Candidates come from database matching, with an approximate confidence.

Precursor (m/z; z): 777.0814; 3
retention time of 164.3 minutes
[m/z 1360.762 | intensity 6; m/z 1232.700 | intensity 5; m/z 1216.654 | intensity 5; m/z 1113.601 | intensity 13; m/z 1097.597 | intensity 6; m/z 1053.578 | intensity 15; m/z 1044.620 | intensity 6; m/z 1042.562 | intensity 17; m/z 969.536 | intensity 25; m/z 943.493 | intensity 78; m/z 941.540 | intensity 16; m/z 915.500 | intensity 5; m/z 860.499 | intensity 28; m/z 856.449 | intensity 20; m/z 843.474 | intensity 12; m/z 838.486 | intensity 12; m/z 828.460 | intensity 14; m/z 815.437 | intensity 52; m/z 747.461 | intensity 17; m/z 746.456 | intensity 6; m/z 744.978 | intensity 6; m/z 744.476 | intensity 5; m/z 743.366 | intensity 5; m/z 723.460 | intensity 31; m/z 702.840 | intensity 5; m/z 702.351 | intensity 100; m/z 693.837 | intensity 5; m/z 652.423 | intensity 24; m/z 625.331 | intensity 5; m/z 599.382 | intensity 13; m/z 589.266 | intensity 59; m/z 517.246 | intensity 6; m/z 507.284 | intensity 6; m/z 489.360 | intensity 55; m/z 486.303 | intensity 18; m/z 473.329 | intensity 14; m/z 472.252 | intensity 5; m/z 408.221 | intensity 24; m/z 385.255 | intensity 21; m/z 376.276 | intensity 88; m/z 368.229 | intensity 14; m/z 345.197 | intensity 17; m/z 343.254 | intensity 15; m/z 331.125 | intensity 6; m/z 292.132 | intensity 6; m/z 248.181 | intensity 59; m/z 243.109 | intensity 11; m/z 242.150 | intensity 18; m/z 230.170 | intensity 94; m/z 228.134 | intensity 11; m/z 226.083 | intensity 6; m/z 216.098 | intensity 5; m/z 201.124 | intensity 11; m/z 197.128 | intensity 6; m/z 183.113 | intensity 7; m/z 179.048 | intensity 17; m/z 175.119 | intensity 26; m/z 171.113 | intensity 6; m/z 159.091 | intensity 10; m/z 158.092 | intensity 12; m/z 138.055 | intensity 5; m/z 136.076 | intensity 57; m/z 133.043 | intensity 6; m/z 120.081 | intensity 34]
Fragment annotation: 376.276 (y1 +K[TMT6plex]), 489.360 (y2 +L), 652.423 (y3 +Y), 723.460 (y4 +A), 838.486 (y5 +D), 1053.578 (y7 +SQ), 345.197 (b1 +[TMT6plex]-D), 589.266 (b3 +ED), 702.351 (b4 +I), 815.437 (b5 +L), 943.493 (b6 +Q), 1042.562 (b7 +V), 1113.601 (b8 +A), 915.500 (a6), 171.113 (VA internal), 216.098 (SQ internal), 228.134 (QV internal), 242.150 (LQ internal), 331.125 (SQD internal), 136.076 (immonium Y), 230.170 (whole tag)
Best candidate: [TMT6plex]-DEDILQVAYSQDAYLK[TMT6plex]
Posterior probability: 99%
Precursor error: -1.3 ppm | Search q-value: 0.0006 | Neutral mass: 2328.222 Da | Order not shown by the fragments: E2-D3, S10-Q11

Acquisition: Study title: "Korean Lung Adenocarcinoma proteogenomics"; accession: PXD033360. The origin of the sample is Homo sapiens. Conditions of this sample: material: lung tissue; clinical group: never-smoker lung adenocarcinoma without EGFR or ALK alteration; extract: tryptic peptides, high-pH reversed-phase fraction, global proteome; fraction: 3. Proteolytic enzyme: trypsin. Fragmentation: HCD; instrument: Q Exactive.